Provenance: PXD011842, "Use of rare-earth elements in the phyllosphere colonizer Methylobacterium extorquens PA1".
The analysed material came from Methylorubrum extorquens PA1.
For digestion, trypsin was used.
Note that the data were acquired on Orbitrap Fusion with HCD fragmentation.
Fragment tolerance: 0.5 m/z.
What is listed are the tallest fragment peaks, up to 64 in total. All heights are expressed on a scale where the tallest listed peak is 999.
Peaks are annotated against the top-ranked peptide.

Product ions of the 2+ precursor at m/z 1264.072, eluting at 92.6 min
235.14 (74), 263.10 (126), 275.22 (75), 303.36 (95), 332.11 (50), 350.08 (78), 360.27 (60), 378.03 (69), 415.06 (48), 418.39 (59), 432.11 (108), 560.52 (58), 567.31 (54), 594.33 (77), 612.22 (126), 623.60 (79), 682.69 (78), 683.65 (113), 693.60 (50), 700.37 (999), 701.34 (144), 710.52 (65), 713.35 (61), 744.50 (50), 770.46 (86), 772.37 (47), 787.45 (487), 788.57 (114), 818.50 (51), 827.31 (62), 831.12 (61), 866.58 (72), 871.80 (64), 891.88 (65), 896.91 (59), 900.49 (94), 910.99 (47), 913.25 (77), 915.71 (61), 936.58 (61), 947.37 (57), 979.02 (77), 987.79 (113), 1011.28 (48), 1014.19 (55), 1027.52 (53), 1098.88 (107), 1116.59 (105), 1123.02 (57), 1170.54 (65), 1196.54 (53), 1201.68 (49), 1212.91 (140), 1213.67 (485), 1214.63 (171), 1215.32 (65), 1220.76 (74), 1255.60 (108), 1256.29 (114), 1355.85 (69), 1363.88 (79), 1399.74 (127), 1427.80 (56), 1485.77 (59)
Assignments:
mz,ion
235.14,b2
303.36,y2
332.11,b3-H2O
350.08,b3
432.11,y3
594.33,b5-H2O
612.22,b5
700.37,y6
701.34,y6 isotope
770.46,y7-NH3
787.45,y7
788.57,y7 isotope
900.49,y8
1116.59,y10
1196.54,y11-NH3
1213.67,y11
1214.63,y11 isotope
1220.76,y21^2+
1399.74,y12
Best candidate: SFDFDITTSNWPESLSPGNEQR
Confidence in the match: high
Modified residues: none
Calculated monoisotopic mass: 2526.1299 Da
Matched intensity: 53%
Bonds covered: 12 of 21
Neutral mass: 2526.129 Da